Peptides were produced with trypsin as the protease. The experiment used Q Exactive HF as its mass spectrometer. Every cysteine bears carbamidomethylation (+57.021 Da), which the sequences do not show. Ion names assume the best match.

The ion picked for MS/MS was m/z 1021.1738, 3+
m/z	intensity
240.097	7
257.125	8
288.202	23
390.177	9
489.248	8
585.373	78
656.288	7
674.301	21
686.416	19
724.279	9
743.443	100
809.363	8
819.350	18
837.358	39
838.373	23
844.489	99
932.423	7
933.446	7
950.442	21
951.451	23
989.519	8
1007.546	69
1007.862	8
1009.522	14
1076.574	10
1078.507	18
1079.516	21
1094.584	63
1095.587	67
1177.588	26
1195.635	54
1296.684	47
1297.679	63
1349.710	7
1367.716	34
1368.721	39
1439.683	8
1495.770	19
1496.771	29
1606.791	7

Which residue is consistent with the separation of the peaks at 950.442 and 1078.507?
The distance between the peaks is 128.065, which fits the residue mass of glutamine (Q), 128.059.

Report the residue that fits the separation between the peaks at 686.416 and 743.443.
Spacing 57.027 -> glycine (G), residue mass 57.021.

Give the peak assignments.
257.13 → internal QQ
288.20 → y2
390.18 → internal NFQ
489.25 → internal QVNF
585.37 → y5
656.29 → b7-18
674.30 → b7
686.42 → y6
743.44 → y7
809.36 → a8
819.35 → b8-18
837.36 → b8
844.49 → y8
932.42 → b9-18
950.44 → b9
951.45 → b9 isotope
1007.55 → y9
1076.57 → y10-18
1078.51 → b10
1079.52 → b10 isotope
1094.58 → y10
1095.59 → y10 isotope
1177.59 → b11
1195.64 → y11
1296.68 → y12
1297.68 → y12 isotope
1349.71 → y13-18
1367.72 → y13
1368.72 → y13 isotope
1495.77 → y14
1496.77 → y14 isotope
1606.79 → y15-17

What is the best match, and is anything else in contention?
- IGDTSEAYLQVNFQQATTSYTGTPTVIR | almost certain, 99%

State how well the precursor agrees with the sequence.
Taking 1021.1753 as the calculated m/z, the error equals -1.4 ppm.

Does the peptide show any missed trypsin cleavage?
No, none.

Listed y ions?
y2, y5, y6, y7, y8, y9, y10, y11, y12, y13 and y14.